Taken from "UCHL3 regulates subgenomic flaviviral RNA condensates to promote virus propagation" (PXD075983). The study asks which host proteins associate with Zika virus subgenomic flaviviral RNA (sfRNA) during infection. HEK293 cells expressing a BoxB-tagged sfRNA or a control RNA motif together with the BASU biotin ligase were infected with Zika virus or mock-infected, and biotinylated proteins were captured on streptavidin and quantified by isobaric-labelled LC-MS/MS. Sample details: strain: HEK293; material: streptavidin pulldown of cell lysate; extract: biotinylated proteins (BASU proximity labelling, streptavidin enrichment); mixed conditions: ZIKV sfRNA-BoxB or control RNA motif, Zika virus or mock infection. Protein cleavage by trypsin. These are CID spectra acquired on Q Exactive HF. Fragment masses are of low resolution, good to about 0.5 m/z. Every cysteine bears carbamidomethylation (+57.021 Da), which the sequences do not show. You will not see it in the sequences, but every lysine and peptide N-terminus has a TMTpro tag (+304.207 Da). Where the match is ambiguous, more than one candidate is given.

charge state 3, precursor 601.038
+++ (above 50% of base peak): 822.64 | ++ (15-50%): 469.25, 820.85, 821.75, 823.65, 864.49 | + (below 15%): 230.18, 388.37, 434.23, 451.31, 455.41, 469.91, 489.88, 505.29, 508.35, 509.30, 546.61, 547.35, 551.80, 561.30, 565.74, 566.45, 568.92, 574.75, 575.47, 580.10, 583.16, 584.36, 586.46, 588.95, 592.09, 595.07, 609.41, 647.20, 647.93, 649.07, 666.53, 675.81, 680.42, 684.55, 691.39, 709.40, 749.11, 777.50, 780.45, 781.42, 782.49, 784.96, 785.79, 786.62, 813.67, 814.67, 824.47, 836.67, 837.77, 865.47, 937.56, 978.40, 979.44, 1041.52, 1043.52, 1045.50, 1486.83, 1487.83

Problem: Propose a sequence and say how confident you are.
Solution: EAKPSATGK
How sure: almost certain

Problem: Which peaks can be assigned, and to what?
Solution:
451.31  y1
469.25  b3++
505.29  b2
508.35  y2
509.30  y2 iso1
561.30  b5++
609.41  y3
649.07  y7++
680.42  y4
684.55  y8++
864.49  y6
865.47  y6 iso1
937.56  b3

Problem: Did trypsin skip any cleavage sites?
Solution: Missed cleavages: none.

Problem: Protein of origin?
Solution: G2/mitotic-specific cyclin-B1 (CCNB1, P14635), residues 65 to 73.